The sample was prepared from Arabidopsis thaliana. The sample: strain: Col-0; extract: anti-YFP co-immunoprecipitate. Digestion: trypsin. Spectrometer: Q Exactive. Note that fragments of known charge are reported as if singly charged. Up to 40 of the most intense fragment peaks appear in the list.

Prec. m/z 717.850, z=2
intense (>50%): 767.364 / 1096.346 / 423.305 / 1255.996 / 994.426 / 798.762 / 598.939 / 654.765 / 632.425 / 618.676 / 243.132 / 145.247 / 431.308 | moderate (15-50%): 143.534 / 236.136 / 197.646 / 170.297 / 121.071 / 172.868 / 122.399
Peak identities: y8+ (994.426), b2+ (243.132), y7-CH4SO+ (767.364)
Likeliest peptide: ELVVYPADEPM[+15.9949]R [toss-up, 60%] / none of these [toss-up, 40%]
Measured neutral mass: 1433.685 Da